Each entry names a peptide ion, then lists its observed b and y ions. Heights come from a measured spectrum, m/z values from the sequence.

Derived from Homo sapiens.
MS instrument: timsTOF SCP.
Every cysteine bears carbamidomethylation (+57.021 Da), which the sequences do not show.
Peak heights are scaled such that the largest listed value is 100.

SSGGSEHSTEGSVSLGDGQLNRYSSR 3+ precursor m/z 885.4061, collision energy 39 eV
m/z 505.189, Int. 20 (b6)
m/z 512.246, Int. 65 (y4)
m/z 540.781, Int. 85 (y9++)
m/z 642.248, Int. 52 (b7)
m/z 726.863, Int. 54 (y13++)
m/z 729.280, Int. 34 (b8)
m/z 819.913, Int. 48 (y15++)
m/z 848.424, Int. 65 (y16++)
m/z 912.945, Int. 63 (y17++)
m/z 963.469, Int. 100 (y18++)
m/z 1006.985, Int. 52 (y19++)
m/z 1075.515, Int. 64 (y20++)
m/z 1103.424, Int. 28 (b12)

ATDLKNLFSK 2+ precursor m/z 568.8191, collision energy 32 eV
m/z 234.145, Int. 51 (y2)
m/z 288.119, Int. 100 (b3)
m/z 381.213, Int. 13 (y3)
m/z 401.203, Int. 66 (b4)
m/z 494.297, Int. 25 (y4)
m/z 529.298, Int. 45 (b5)
m/z 608.340, Int. 68 (y5)
m/z 643.341, Int. 60 (b6)
m/z 736.435, Int. 94 (y6)
m/z 756.425, Int. 44 (b7)
m/z 849.519, Int. 36 (y7)
m/z 903.493, Int. 23 (b8)
m/z 964.546, Int. 32 (y8)
m/z 990.525, Int. 34 (b9)
m/z 1065.594, Int. 15 (y9)

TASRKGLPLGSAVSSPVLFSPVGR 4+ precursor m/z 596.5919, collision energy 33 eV
m/z 232.140, Int. 33 (y2)
m/z 258.150, Int. 65 (y5++)
m/z 260.124, Int. 26 (b3)
m/z 331.209, Int. 76 (y3)
m/z 406.243, Int. 48 (b8++)
m/z 428.262, Int. 89 (y4)
m/z 462.785, Int. 50 (b9++)
m/z 491.296, Int. 33 (b10++)
m/z 515.294, Int. 60 (y5)
m/z 534.812, Int. 73 (b11++)
m/z 544.320, Int. 39 (b5)
m/z 570.330, Int. 74 (b12++)
m/z 601.342, Int. 29 (b6)
m/z 619.864, Int. 26 (b13++)
m/z 662.362, Int. 100 (y6)
m/z 663.380, Int. 41 (b14++)
m/z 706.896, Int. 83 (b15++)
m/z 714.426, Int. 28 (b7)
m/z 755.423, Int. 33 (b16++)
m/z 775.446, Int. 36 (y7)
m/z 804.957, Int. 28 (b17++)
m/z 811.478, Int. 13 (b8)
m/z 874.515, Int. 33 (y8)
m/z 924.562, Int. 31 (b9)
m/z 971.567, Int. 26 (y9)
m/z 978.549, Int. 27 (b20++)
m/z 1139.653, Int. 26 (b12)
m/z 1145.631, Int. 38 (y11)

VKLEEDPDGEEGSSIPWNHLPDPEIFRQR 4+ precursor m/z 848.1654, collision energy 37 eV
m/z 303.178, Int. 29 (y2)
m/z 341.255, Int. 12 (b3)
m/z 470.297, Int. 48 (b4)
m/z 473.267, Int. 100 (y7++)
m/z 530.780, Int. 34 (y8++)
m/z 579.307, Int. 43 (y9++)
m/z 635.849, Int. 46 (y10++)
m/z 649.791, Int. 36 (b12++)
m/z 693.307, Int. 16 (b13++)
m/z 704.378, Int. 30 (y11++)
m/z 714.367, Int. 37 (b6)
m/z 719.431, Int. 10 (y5)
m/z 736.823, Int. 27 (b14++)
m/z 761.400, Int. 17 (y12++)
m/z 793.365, Int. 36 (b15++)
m/z 902.966, Int. 54 (y14++)
m/z 926.447, Int. 35 (b8)
m/z 945.526, Int. 47 (y7)
m/z 983.468, Int. 22 (b9)
m/z 1046.540, Int. 12 (y17++)
m/z 1223.064, Int. 39 (b22++)
m/z 1298.575, Int. 22 (b12)

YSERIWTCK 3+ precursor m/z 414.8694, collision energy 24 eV
m/z 307.143, Int. 18 (y2)
m/z 408.191, Int. 39 (y3)
m/z 432.231, Int. 48 (y6++)
m/z 468.732, Int. 61 (b7++)
m/z 496.753, Int. 72 (y7++)
m/z 536.246, Int. 55 (b4)
m/z 540.269, Int. 100 (y8++)
m/z 594.270, Int. 19 (y4)

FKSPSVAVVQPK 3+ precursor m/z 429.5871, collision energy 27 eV
m/z 276.171, Int. 10 (b2)
m/z 363.203, Int. 22 (b3)
m/z 471.293, Int. 27 (y4)
m/z 522.298, Int. 24 (b10++)
m/z 547.287, Int. 78 (b5)
m/z 570.343, Int. 70 (y11++)
m/z 570.361, Int. 100 (y5)
m/z 641.398, Int. 84 (y6)
m/z 740.466, Int. 48 (y7)

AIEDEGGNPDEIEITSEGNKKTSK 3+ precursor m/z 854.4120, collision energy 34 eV
m/z 314.171, Int. 61 (b3)
m/z 335.193, Int. 56 (y3)
m/z 429.198, Int. 79 (b4)
m/z 540.288, Int. 52 (y10++)
m/z 558.241, Int. 69 (b5)
m/z 615.262, Int. 97 (b6)
m/z 672.284, Int. 10 (b7)
m/z 762.447, Int. 48 (y7)
m/z 782.415, Int. 47 (y14++)
m/z 786.326, Int. 79 (b8)
m/z 888.455, Int. 73 (y16++)
m/z 945.476, Int. 100 (y17++)
m/z 973.987, Int. 32 (y18++)
m/z 1002.498, Int. 81 (y19++)
m/z 1067.019, Int. 53 (y20++)
m/z 1079.569, Int. 24 (y10)
m/z 1124.532, Int. 21 (y21++)
m/z 1189.054, Int. 57 (y22++)
m/z 1192.653, Int. 19 (y11)